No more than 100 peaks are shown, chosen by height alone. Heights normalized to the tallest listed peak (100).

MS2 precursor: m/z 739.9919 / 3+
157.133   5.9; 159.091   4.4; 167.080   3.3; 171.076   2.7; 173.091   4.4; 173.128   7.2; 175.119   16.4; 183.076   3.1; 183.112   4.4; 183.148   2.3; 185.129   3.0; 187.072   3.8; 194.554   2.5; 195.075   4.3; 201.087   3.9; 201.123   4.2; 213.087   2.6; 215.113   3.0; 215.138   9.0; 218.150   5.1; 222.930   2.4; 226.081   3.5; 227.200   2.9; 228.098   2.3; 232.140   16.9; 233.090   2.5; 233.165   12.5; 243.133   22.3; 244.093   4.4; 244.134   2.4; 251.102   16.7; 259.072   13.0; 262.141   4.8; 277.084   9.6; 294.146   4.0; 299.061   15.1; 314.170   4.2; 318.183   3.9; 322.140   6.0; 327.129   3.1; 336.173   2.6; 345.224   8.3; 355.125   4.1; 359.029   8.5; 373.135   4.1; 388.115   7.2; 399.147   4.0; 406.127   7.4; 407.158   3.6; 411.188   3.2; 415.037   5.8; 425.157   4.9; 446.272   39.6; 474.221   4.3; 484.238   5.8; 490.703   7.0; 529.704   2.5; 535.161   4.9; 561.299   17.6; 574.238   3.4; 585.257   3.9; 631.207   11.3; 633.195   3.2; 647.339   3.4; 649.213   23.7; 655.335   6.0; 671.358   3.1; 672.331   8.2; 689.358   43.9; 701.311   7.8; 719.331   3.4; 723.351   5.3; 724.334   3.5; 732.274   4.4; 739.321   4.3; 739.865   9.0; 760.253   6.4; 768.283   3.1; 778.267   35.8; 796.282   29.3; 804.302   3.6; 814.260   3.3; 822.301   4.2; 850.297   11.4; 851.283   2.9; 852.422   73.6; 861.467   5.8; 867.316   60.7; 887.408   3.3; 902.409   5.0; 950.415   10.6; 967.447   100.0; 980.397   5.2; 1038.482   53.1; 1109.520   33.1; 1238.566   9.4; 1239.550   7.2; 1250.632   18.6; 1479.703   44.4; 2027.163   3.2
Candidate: EM[Oxidation]EENFALEAAN[Deamidated]YQDTIGR
ID confidence: near certain
Formula: C93H140N24O37S
Mass error: +0.3 ppm
Share of listed intensity explained: 69%
Source protein: Vimentin (Vim, P31000)
Position in protein: 346-364
Precursor neutral mass: 2216.954 Da
Peaks accounted for:
m/z 967.447: y8
m/z 852.422: y7
m/z 867.316: b7
m/z 1038.482: y9
m/z 689.358: y6
m/z 446.272: y4
m/z 778.267: b6-H2O
m/z 1109.520: y10
m/z 796.282: b6
m/z 649.213: b5
m/z 243.133: internal-LE
m/z 561.299: y5
m/z 232.140: y2
m/z 175.119: y1
m/z 259.072: b2-H2O
m/z 850.297: b7-NH3
m/z 631.207: b5-H2O
m/z 950.415: y8-NH3
m/z 277.084: b2
m/z 1238.566: y11
m/z 215.138: internal-TI
m/z 345.224: y3
m/z 672.331: y6-NH3
m/z 406.127: b3
m/z 388.115: b3-H2O
m/z 157.133: internal-AL-CO
m/z 980.397: b8
m/z 173.091: internal-EA-CO
m/z 244.093: internal-EN
m/z 314.170: internal-ALE
m/z 373.135: internal-EEN
m/z 355.125: internal-EEN-H2O
m/z 201.087: internal-EA
m/z 187.072: internal-AN[Deamidated]
m/z 407.158: internal-N[Deamidated]YQ
m/z 226.081: internal-EN-H2O
m/z 768.283: a6
m/z 183.076: internal-EA-H2O
m/z 185.129: internal-AL
m/z 215.113: y2-NH3
m/z 336.173: y6-H2O++
m/z 213.087: b2-CH4SO
m/z 244.134: internal-LE 13C

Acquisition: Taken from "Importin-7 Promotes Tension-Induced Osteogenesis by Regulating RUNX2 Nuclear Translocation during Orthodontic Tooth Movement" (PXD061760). The specimen is from Rattus norvegicus. Sample details: material: bone marrow mesenchymal stem cells (lysate); pull-down: anti-IPO7 antibody; extract: immunoprecipitate. The protease used was trypsin. These spectra were measured on Q Exactive. Where isotope peaks gave a fragment's charge, it was converted to its singly charged m/z.